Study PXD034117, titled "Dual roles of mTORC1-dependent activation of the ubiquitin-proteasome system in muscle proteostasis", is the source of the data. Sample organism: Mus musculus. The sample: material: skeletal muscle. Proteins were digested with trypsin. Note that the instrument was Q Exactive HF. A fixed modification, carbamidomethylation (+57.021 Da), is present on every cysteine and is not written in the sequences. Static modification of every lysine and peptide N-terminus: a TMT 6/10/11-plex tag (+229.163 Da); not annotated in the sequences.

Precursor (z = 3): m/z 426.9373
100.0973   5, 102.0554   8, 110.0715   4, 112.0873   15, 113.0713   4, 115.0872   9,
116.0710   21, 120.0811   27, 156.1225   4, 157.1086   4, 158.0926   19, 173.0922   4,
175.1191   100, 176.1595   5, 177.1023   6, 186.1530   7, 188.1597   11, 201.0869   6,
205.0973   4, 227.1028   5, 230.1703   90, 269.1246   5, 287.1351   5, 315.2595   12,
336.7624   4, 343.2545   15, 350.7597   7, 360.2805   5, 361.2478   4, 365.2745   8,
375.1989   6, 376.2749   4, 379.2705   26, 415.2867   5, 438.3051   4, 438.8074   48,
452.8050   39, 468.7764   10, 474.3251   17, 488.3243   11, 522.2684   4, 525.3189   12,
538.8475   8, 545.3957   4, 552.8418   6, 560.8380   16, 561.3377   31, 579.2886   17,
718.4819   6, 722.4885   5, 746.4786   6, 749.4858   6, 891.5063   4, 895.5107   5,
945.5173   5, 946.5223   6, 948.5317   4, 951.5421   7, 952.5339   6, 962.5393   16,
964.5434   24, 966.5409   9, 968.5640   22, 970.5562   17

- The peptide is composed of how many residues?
  Its length is 7 residues.

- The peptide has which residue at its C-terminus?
  It is arginine (R).

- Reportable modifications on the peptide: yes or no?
  No, none to report.

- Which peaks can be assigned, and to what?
  y1 +R	175.1191
y3 +AE	375.1989
y4 +F	522.2684
y5 +G	579.2886
y6++ +K	468.7764
b1 +L	343.2545
b2++ +K	350.7597
b3++ +G	379.2705
b4++ +F	452.8050
b5++ +A	488.3243
b6++ +E	552.8418
y1-H2O	157.1086
y1-NH3	158.0926
y2-NH3	287.1351
a1	315.2595
E immonium	102.0554
R-NH3 immonium	112.0873
F immonium	120.0811
cleaved tag	230.1703

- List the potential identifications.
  {"LKGFAER": "99%"}

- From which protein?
  Cadherin EGF LAG seven-pass G-type receptor 2 (Celsr2, Q9R0M0), residues 2033 to 2039; it is shared, with other genes numbering 1.